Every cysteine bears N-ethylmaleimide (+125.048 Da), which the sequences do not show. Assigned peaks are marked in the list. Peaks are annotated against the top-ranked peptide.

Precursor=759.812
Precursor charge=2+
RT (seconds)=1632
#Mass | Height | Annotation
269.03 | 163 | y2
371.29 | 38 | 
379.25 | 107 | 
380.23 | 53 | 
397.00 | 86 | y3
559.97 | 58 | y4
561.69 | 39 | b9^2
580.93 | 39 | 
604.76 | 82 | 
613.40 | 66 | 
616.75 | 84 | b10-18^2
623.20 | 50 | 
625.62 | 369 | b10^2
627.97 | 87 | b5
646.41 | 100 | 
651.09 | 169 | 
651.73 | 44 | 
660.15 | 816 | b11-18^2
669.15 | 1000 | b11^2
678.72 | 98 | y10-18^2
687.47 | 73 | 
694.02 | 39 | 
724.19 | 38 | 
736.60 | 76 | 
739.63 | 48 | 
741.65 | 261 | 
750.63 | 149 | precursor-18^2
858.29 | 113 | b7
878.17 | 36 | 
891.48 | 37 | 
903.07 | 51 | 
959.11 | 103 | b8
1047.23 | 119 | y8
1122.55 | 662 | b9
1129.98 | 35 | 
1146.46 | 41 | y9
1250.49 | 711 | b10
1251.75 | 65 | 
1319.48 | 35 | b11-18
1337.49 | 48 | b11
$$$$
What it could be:
1. SGCVRDDTYQSY, probability 0.99
Mods: only the fixed ones
Monoisotopic mass: 1517.6093 Da
Matched intensity: 76%
Cleavages seen: 8 of 11
Protein match: Scavenger receptor cysteine-rich domain-containing protein DMBT1 (Dmbt1, Q60997)
Organism: Mus musculus
Observed mass: 1517.609 Da
Termini: one end was not made by the enzyme

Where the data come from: Cleaved with trypsin. These are CID spectra acquired on Orbitrap Fusion Lumos. Fragment masses are of low resolution, good to about 0.5 m/z.